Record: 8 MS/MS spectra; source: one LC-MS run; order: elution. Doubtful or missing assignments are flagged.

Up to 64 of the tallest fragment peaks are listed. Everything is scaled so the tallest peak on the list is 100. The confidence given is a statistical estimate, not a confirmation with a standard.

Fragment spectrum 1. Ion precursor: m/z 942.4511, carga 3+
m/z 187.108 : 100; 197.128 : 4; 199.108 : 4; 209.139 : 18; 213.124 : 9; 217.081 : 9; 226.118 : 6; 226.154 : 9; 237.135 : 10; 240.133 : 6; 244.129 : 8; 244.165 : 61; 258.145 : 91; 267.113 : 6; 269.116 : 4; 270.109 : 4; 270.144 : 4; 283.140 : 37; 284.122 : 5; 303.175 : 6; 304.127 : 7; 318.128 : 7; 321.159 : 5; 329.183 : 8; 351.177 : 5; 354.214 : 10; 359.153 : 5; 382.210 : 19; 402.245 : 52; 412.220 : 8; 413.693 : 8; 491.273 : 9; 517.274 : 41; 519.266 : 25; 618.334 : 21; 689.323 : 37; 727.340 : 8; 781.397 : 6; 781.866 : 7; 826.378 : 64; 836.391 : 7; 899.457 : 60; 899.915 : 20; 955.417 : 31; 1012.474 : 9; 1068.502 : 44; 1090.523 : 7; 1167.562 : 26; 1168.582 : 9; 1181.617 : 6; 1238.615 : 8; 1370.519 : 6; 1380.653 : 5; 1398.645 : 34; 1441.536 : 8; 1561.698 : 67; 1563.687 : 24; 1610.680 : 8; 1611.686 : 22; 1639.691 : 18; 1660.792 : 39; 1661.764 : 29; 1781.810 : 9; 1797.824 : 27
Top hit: SVAATDTPANVHVYC[+57.0215]AVLEHGDDVQR via the M+1 peak
Confidence: probable
Competing matches: SVAATDTPAN[+0.9840]VHVYC[+57.0215]AVLEHGDDVQR (outside chance)
What each peak is, taking the likeliest candidate: 187.108 = b2, 199.108 = internal-TP, 209.139 = internal-VH-CO, 217.081 = internal-TD, 226.118 = internal-AAT-H2O, 237.135 = internal-VH, 240.133 = b3-H2O, 244.129 = internal-AAT, 258.145 = b3, 270.144 = internal-TPA, 283.140 = internal-PAN, 303.175 = y2, 318.128 = internal-TDT, 329.183 = b4, 351.177 = internal-NVH, 359.153 = internal-AATD, 382.210 = internal-PANV, 402.245 = y3, 412.220 = b5-H2O, 413.693 = y7++, 517.274 = y4, 519.266 = internal-PANVH, 618.334 = internal-PANVHV, 689.323 = y6, 826.378 = y7, 955.417 = y8, 1068.502 = y9, 1167.562 = y10, 1238.615 = y11, 1380.653 = y12-H2O, 1398.645 = y12, 1561.698 = y13, 1660.792 = y14, 1797.824 = y15

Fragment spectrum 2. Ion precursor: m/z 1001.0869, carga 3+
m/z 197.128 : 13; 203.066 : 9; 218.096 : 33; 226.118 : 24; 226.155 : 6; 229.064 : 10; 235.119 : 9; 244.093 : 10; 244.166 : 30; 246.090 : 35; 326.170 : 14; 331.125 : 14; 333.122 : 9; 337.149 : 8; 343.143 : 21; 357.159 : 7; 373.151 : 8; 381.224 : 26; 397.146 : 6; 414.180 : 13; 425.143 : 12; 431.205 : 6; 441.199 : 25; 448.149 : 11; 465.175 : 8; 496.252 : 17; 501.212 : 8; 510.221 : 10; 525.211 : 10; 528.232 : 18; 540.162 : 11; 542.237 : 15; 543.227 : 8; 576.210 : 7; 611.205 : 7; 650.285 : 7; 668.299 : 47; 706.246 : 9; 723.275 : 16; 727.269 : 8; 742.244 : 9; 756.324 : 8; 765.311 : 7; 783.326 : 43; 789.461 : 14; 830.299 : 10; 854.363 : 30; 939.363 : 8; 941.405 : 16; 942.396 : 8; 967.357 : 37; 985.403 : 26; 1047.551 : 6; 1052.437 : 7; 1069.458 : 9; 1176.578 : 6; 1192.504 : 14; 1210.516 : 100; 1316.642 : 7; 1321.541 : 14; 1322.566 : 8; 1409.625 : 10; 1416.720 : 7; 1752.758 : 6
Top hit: NMSDQFPVEDSPMNAQPQMAN[+0.9840]GDDHPK
Confidence: secure
Competing matches: none in contention
Precursor error: +2.1 ppm
What each peak is: 197.128 = internal-PV, 203.066 = internal-SD, 218.096 = a2, 226.118 = internal-QP, 226.155 = y2-H2O, 229.064 = b2-NH3, 235.119 = internal-HP, 244.093 = internal-DQ, 244.166 = y2, 246.090 = b2, 326.170 = internal-PVE, 331.125 = internal-SDQ, 333.122 = b3, 343.143 = internal-PMN, 357.159 = internal-PQM, 381.224 = y3, 414.180 = internal-PMNA, 425.143 = internal-GDDH, 441.199 = internal-PVED, 448.149 = b4, 465.175 = internal-DDHP, 496.252 = y4, 528.232 = internal-PVEDS, 542.237 = internal-PMNAQ, 576.210 = b5, 650.285 = y6-H2O, 668.299 = y6, 706.246 = b6-NH3, 723.275 = b6, 765.311 = y7-H2O, 783.326 = y7, 854.363 = y8, 985.403 = y9, 1192.504 = y11-H2O, 1210.516 = y11, 1321.541 = y12-NH3

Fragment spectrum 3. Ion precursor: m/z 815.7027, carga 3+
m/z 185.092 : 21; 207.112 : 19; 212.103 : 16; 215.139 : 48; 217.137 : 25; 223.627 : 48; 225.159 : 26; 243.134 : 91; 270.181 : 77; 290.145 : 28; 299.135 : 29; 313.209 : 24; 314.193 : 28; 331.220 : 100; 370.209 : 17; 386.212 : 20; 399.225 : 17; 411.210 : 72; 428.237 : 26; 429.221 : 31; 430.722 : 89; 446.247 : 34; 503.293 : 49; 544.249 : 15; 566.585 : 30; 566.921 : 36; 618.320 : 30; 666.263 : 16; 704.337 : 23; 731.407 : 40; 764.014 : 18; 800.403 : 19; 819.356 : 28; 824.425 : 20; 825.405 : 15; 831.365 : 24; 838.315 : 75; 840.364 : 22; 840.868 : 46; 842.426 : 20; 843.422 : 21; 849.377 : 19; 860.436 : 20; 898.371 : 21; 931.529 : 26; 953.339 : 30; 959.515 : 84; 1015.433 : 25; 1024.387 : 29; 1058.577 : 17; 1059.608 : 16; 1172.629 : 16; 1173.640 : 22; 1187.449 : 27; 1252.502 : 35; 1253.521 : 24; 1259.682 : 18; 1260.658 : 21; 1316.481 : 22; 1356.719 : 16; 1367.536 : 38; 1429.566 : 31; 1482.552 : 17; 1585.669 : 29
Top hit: GVLEYAN[+0.9840]GC[+57.0215]RYEGDWLDDRR
Confidence: probable
Competing matches: none in contention
Precursor error: +1.9 ppm
What each peak is: 223.627 = y3++, 270.181 = b3, 313.209 = y2-H2O, 314.193 = y2-NH3, 331.220 = y2, 399.225 = b4, 428.237 = y3-H2O, 429.221 = y3-NH3, 430.722 = y6++, 446.247 = y3, 544.249 = y4-NH3, 840.364 = y13-H2O++, 840.868 = y13-NH3++, 842.426 = y6-H2O, 843.422 = y6-H2O 13C, 849.377 = y13++, 860.436 = y6, 898.371 = y14-NH3++, 1015.433 = y16-NH3++, 1585.669 = b14

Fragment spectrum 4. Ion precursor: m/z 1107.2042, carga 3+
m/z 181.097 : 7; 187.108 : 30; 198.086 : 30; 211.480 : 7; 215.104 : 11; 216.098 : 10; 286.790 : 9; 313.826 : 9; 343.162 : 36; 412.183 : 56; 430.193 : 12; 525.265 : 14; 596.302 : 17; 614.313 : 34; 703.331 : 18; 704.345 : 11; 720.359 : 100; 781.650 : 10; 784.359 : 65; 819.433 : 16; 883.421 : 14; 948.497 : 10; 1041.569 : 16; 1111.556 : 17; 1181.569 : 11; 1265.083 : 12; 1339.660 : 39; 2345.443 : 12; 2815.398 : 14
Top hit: DVQSIALPEN[+0.9840]RDFQTTVSAAYQVPPM[+15.9949]HMR via the M+1 peak
Confidence: uncertain
Competing matches: DVQSIALPENRDFQTTVSAAYQVPPM[+15.9949]HMR via the M+2 peak (outside chance); DVQSIALPENRDFQTTVSAAYQVPPMHM[+15.9949]R via the M+2 peak (outside chance); DVQSIALPENRDFQTTVSAAYQ[+0.9840]VPPM[+15.9949]HMR via the M+1 peak (outside chance)
What each peak is, taking the likeliest candidate: 187.108 = a2, 198.086 = internal-QS-H2O, 215.104 = b2, 216.098 = internal-QS, 343.162 = b3, 412.183 = b4-H2O, 430.193 = b4, 525.265 = b5-H2O, 596.302 = b6-H2O, 614.313 = b6, 720.359 = y6-CH4SO, 784.359 = y6, 819.433 = y7-CH4SO, 883.421 = y7, 1339.660 = b12

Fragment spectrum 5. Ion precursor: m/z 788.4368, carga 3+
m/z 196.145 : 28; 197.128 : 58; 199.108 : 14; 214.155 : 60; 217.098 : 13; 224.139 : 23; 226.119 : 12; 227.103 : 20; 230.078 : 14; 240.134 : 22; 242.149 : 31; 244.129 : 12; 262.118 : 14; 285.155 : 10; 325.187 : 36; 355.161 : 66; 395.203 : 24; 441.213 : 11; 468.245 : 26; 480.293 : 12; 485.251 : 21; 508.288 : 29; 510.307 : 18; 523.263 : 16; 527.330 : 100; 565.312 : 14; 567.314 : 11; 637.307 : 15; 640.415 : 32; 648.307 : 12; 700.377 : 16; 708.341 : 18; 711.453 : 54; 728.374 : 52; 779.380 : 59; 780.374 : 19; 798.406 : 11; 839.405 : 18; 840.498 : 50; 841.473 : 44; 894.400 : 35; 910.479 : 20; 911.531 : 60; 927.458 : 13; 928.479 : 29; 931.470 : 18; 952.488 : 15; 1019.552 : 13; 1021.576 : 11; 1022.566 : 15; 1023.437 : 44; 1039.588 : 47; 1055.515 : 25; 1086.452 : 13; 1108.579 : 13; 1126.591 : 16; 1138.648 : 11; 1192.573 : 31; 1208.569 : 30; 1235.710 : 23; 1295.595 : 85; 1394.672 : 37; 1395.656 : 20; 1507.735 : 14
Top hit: AVSHLGYISPTPVQAEAIPAALR via the M+2 peak
Confidence: secure
Competing matches: none in contention
What each peak is: 240.134 = b3-H2O, 325.187 = internal-PVQ, 395.203 = b4, 480.293 = a5, 508.288 = b5, 510.307 = y5-NH3, 527.330 = y5, 565.312 = b6, 640.415 = y6, 700.377 = a7, 711.453 = y7, 728.374 = b7, 840.498 = y8, 910.479 = b9-H2O, 911.531 = y9, 1021.576 = y10-H2O, 1022.566 = y10-NH3, 1039.588 = y10, 1108.579 = b11-H2O, 1126.591 = b11, 1138.648 = y11, 1235.710 = y12

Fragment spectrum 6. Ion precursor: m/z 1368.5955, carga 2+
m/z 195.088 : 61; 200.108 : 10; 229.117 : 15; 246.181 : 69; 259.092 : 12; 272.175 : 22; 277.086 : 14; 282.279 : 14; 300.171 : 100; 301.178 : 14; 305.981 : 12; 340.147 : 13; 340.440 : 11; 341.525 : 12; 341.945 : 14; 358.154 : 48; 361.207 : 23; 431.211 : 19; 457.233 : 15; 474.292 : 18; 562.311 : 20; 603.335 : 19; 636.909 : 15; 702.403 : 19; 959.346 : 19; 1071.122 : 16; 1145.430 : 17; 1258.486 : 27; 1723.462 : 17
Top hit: LWMAESEC[+57.0215]HNPDTM[+15.9949]EWVEIDVK via the M+1 peak
Confidence: probable
Competing matches: none in contention
What each peak is: 229.117 = internal-VE, 246.181 = y2, 272.175 = a2, 277.086 = internal-M[+15.9949]E, 300.171 = b2, 361.207 = y3, 431.211 = b3, 457.233 = internal-VEID, 474.292 = y4, 603.335 = y5, 702.403 = y6

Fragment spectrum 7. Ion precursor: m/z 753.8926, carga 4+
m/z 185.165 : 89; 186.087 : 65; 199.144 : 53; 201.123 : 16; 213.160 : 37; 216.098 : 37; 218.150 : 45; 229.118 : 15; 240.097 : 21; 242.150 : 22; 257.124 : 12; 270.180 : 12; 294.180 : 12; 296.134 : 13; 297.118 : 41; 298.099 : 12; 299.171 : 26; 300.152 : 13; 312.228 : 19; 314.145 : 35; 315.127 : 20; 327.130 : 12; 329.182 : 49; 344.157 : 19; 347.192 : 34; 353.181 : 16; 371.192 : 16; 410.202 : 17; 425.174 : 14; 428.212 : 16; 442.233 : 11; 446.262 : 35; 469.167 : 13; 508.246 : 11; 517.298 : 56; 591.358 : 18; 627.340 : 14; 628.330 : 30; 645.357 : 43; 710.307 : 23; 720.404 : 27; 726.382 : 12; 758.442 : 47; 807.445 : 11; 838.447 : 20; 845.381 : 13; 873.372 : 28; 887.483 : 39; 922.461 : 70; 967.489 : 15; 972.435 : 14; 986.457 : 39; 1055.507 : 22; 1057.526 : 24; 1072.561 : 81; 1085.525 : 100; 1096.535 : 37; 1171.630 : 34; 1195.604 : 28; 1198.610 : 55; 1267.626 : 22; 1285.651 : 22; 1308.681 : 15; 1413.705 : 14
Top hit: LVGLAHESDYLSQQGQLVGQELQAVEAK via the M+2 peak
Confidence: probable
Competing matches: LVGLAHESDYLSQQGQ[+0.9840]LVGQELQAVEAK via the M+1 peak (outside chance)
What each peak is, taking the likeliest candidate: 185.165 = a2, 186.087 = internal-QG, 201.123 = y2-NH3, 213.160 = b2, 216.098 = internal-SQ, 218.150 = y2, 229.118 = internal-VE, 242.150 = internal-QL, 257.124 = internal-QQ, 270.180 = b3, 299.171 = internal-GQL, 314.145 = internal-QQG, 329.182 = y3-H2O, 344.157 = internal-SQQ, 347.192 = y3, 353.181 = internal-QEL-H2O, 371.192 = internal-QEL, 425.174 = internal-AHES, 428.212 = internal-GQEL, 442.233 = internal-ELQA, 446.262 = y4, 469.167 = internal-HESD, 517.298 = y5, 591.358 = b6, 627.340 = y6-H2O, 628.330 = y6-NH3, 645.357 = y6, 720.404 = b7, 758.442 = y7, 887.483 = y8, 922.461 = b9, 1057.526 = a10, 1072.561 = y10, 1085.525 = b10, 1171.630 = y11, 1198.610 = b11, 1267.626 = b12-H2O, 1285.651 = b12, 1413.705 = b13

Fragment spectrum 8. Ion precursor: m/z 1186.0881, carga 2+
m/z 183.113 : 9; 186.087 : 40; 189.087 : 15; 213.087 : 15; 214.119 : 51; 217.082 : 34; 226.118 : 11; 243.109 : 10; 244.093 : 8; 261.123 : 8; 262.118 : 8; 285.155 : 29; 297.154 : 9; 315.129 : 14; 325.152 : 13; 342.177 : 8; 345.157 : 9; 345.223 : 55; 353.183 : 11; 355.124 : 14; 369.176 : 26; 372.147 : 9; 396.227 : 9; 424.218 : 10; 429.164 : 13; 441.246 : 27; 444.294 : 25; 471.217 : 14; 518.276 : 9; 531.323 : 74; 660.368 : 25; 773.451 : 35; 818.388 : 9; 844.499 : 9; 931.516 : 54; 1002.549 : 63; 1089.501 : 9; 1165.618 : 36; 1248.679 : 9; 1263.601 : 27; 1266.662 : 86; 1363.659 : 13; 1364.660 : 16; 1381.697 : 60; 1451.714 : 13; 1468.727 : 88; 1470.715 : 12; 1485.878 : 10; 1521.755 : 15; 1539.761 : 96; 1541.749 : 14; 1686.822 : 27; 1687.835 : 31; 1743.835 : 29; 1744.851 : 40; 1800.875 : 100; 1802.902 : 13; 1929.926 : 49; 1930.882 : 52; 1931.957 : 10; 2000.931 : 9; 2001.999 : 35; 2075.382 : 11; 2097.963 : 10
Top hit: GVVNAEGGFASDTYASALESVGIR via the M+1 peak
Confidence: secure
Competing matches: none in contention
What each peak is: 186.087 = internal-NA, 189.087 = internal-DT-CO, 214.119 = internal-VN, 217.082 = internal-DT, 244.093 = internal-EGG, 262.118 = internal-GGF, 285.155 = internal-VNA, 315.129 = internal-NAE, 345.223 = y3, 353.183 = b4-NH3, 424.218 = b5-NH3, 441.246 = b5, 444.294 = y4, 531.323 = y5, 660.368 = y6, 773.451 = y7, 844.499 = y8, 931.516 = y9, 1002.549 = y10, 1165.618 = y11, 1248.679 = y12-H2O, 1266.662 = y12, 1363.659 = y13-H2O, 1364.660 = y13-NH3, 1381.697 = y13, 1451.714 = y14-NH3, 1468.727 = y14, 1521.755 = y15-H2O, 1539.761 = y15, 1686.822 = y16, 1687.835 = y16 13C, 1743.835 = y17, 1744.851 = y17 13C, 1800.875 = y18, 1929.926 = y19, 2000.931 = y20, 2097.963 = y21-NH3

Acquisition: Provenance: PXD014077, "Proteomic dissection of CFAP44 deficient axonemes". In terms of species, the sample is from Leishmania mexicana MHOM/GT/2001/U1103. The proteins underwent trypsin digestion. Acquisition details: instrument Q Exactive, fragmentation HCD.